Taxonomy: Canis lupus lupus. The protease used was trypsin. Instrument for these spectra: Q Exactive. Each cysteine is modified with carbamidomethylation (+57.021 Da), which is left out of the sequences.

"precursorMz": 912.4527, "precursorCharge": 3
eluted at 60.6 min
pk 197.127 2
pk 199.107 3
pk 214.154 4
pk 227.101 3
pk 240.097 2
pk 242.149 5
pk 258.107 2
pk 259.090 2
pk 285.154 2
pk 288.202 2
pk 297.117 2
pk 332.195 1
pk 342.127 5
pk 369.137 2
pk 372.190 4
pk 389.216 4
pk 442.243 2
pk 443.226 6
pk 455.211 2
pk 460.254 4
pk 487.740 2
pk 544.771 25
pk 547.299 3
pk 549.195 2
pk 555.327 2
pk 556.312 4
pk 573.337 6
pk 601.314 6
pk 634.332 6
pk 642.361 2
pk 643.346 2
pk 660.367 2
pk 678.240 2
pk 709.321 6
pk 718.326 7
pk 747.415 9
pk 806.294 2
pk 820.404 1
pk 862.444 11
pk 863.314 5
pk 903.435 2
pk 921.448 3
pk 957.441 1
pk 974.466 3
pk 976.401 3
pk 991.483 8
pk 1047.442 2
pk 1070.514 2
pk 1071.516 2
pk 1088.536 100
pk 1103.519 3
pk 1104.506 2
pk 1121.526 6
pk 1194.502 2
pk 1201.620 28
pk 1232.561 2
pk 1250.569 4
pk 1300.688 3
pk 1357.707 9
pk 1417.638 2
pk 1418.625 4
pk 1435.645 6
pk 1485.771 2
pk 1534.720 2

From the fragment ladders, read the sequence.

Precursor (3+) at m/z 912.4527: neutral mass 2734.336 Da.

y series | from C-terminus | start H2O + H+ (19.018):
y2 288.202: +269.184 = possibly L/I + R
y4 547.299: +259.097 = possibly C(+57.02) + V, or M + Q
y5 634.332: +87.033 = S
y6 747.415: +113.083 = L/I
y7 862.444: +115.029 = D
y8 991.483: +129.039 = E
y9 1088.536: +97.053 = P
y10 1201.620: +113.084 = L/I
y11 1300.688: +99.068 = V
y12 1357.707: +57.019 = G
y13 1485.771: +128.064 = Q
Going from the last y ion to the whole peptide (MH+): 1249.57 = an unassigned stretch

b series (read from the N-terminus; start 1.007, a proton):
b2 242.149: +241.142 = possibly L/I + Q
b3 389.216: +147.067 = F
b4 460.254: +71.038 = A
b5 573.337: +113.083 = L/I
b6 660.367: +87.030 = S
b7 820.404: +160.037 = C(+57.02)
b8 921.448: +101.044 = T
b10 1121.526: +200.078 = possibly A + E
b11 1250.569: +129.043 = E
b13 1435.645: +185.076 = possibly A + N, or G + Q
b14 1534.720: +99.075 = V

Sequence with mass gaps: <241.142>FALSCT<200.078>EQGVLPEDLS<259.097><269.184>. L is written for L/I.

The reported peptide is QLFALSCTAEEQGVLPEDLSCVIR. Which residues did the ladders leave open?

Gap 241.142 -> QL (241.143)
Gap 200.078 -> AE (200.080)
Gap 259.097 -> C(cam)V (259.099)
Gap 269.184 -> IR (269.185)
Whole peptide: calculated 2734.331 Da, measured 2734.336.

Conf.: 0.99
Peak assignments: 1088.536 (y9), 1201.620 (y10), 544.771 (y9 2+), 862.444 (y7), 747.415 (y6), 1357.707 (y12), 991.483 (y8), 1121.526 (b10), 1435.645 (b13), 573.337 (b5), 601.314 (y10 2+), 634.332 (y5), 443.226 (b4-NH3), 242.149 (b2), 342.127 (internal PED), 460.254 (b4), 372.190 (b3-NH3), 214.154 (a2), 389.216 (b3), 1418.625 (b13-NH3), 556.312 (b5-NH3), 1250.569 (b11), 227.101 (internal PE), 1300.688 (y11), 547.299 (y4), 974.466 (b9-H2O), 921.448 (b8), 1103.519 (b10-H2O), 199.107 (internal PE-CO), 240.097 (internal EQ-H2O), 258.107 (internal EQ), 1417.638 (b13-H2O), 1534.720 (b14), 643.346 (b6-NH3), 903.435 (b8-H2O), 285.154 (internal QGV), 660.367 (b6), 455.211 (internal LPED), 1071.516 (y9-NH3), 288.202 (y2), 1485.771 (y13), 1232.561 (b11-H2O), 1104.506 (b10-NH3), 555.327 (b5-H2O), 642.361 (b6-H2O), 442.243 (b4-H2O), 259.090 (internal EE), 820.404 (b7), 332.195 (internal LFA)